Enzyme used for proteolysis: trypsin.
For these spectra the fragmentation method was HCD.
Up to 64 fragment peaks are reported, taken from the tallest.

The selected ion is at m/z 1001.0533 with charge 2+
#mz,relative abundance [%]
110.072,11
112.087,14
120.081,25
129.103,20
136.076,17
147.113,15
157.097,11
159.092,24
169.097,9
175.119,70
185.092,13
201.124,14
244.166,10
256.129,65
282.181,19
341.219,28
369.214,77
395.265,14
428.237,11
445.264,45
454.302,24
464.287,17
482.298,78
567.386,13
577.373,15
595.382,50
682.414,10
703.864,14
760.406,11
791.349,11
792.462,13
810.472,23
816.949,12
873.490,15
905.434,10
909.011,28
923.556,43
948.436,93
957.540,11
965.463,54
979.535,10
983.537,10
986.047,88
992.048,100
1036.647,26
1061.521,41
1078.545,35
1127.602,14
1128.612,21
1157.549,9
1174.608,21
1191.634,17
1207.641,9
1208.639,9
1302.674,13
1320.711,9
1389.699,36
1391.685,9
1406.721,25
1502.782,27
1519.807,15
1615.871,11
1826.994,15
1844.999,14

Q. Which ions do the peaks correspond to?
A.
175.119	y1 +R
445.264	y3 +NR
965.463	y7
1078.545	y8 +L
1191.634	y9 +L
1406.721	y11 +SQ
703.864	y11(2+)
1519.807	y12 +L
760.406	y12(2+)
816.949	y13(2+) +L
873.490	y14(2+) +L
909.011	y15(2+) +A
957.540	y16(2+) +P
185.092	b2 +SP
256.129	b3 +A
369.214	b4 +L
482.298	b5 +L
595.382	b6 +L
682.414	b7 +S
810.472	b8 +Q
923.556	b9 +L
1036.647	b10 +L
1826.994	b16
428.237	y3-17
948.436	y7-17
1061.521	y8-17
1174.608	y9-17
1302.674	y10-17
1389.699	y11-17
1502.782	y12-17
1615.871	y13-17
464.287	b5-18
577.373	b6-18
792.462	b8-18
157.097	a2
341.219	a4
454.302	a5
567.386	a6
992.048	precursor-18(2+)
169.097	internal PA
201.124	internal LS
282.181	internal PAL
395.265	internal PALL
791.349	internal PYMENR
112.087	imm(R-17)
136.076	imm(Y)

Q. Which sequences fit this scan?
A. SPALLLSQLLPYMENRR (99%)

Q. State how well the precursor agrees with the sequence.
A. With a calculated m/z of 1001.0511, the error comes to +2.2 ppm.